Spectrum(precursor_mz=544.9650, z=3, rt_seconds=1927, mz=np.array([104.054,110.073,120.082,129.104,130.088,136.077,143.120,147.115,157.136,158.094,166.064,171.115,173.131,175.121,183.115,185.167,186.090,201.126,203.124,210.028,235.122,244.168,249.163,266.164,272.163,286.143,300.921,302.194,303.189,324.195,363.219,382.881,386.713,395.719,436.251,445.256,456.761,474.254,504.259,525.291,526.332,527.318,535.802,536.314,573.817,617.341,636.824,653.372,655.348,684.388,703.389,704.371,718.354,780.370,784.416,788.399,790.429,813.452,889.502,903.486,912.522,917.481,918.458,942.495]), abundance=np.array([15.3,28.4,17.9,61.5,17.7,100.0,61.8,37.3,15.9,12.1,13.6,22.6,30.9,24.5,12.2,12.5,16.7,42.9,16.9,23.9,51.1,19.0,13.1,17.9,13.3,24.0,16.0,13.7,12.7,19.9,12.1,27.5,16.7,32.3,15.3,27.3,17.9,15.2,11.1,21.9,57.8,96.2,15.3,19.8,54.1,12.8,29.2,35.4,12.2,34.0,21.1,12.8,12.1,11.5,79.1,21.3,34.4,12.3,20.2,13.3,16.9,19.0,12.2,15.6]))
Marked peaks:
mz,ion
175.121,y1
784.416,y7
456.761,y8++
525.291,y9++
573.817,y10++
655.348,y11++
324.195,b3
158.094,y1-NH3
183.115,a2
363.219,int(PHK)
110.073,immonium H
136.077,immonium Y
Top hit: (pyro)-QVIYPHKPANAQQR
Est. probability: 0.90
Modified residues: cyclisation to pyroglutamate on the N-terminus
Monoisotopic mass: 1631.8532 Da
Stretches of unproven order: Q1-I3, P8-Q13

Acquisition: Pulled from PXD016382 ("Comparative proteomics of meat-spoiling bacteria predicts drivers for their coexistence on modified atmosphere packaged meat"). Sample conditions: material: bacterial cells; medium: meat simulation medium; time: exponential growth phase. Cleavage enzyme: trypsin. Instrument = Q Exactive HF-X; fragmentation = HCD.